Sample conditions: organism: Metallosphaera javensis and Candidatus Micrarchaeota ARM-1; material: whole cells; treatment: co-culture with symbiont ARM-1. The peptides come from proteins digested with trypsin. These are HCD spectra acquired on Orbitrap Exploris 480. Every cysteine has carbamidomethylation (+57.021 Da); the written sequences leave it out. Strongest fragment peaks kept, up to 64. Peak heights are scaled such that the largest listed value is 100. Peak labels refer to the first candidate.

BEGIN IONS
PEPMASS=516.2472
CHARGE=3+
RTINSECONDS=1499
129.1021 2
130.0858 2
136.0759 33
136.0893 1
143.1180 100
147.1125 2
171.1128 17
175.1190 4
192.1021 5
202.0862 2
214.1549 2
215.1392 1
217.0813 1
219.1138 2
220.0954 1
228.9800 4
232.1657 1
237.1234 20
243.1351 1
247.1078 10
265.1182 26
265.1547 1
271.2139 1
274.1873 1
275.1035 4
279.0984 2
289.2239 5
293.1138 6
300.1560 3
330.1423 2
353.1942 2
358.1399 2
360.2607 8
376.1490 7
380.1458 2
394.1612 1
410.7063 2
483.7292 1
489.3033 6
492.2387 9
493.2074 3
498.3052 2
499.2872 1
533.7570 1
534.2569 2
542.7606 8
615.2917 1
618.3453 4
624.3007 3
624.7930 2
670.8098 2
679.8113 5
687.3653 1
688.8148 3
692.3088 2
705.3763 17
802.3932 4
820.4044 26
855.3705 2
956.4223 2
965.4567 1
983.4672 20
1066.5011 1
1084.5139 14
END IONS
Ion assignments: y1 +K at 147.1125 | y2 +K(+14.02) at 289.2239 | y3 +A at 360.2607 | y4 +E at 489.3033 | y5 +E at 618.3453 | y6 +S at 705.3763 | y6^2 at 353.1942 | y7 +D at 820.4044 | y7^2 at 410.7063 | y8 +Y at 983.4672 | y8^2 at 492.2387 | y9 +T at 1084.5139 | y9^2 at 542.7606 | y11^2 +EY at 688.8148 | b2 +GI at 171.1128 | b3 +E at 300.1560 | y1-H2O at 129.1021 | y1-NH3 at 130.0858 | y2-H2O at 271.2139 | y6-H2O at 687.3653 | y7-H2O at 802.3932 | y8-H2O at 965.4567 | y8-NH3^2 at 483.7292 | y9-H2O at 1066.5011 | y9-H2O^2 at 533.7570 | y10-H2O^2 at 615.2917 | y11-H2O^2 at 679.8113 | b12-NH3^2 at 692.3088 | a2 at 143.1180 | int(AK(+14.02)) at 214.1549 | int(IE-CO) at 215.1392 | int(SE) at 217.0813 | int(YT-CO) at 237.1234 | int(IE) at 243.1351 | int(YT-H2O) at 247.1078 | int(YT) at 265.1182 | int(EY-H2O) at 275.1035 | int(YD) at 279.0984 | int(EY) at 293.1138 | int(EYT-H2O) at 376.1490 | int(TYD) at 380.1458 | int(EYT) at 394.1612 | immonium Y at 136.0759 | y9-H2O^2 13C at 534.2569
Peptide matches:
1. GIEYTYDSEEAK(+14.02)K: 90%
Modifications: methylation on K12
Molecular formula: C68H103N15O26
Calculated mass: 1545.7199 Da
Precursor mass error: -0.1 ppm
Cleavages seen: 11 of 12
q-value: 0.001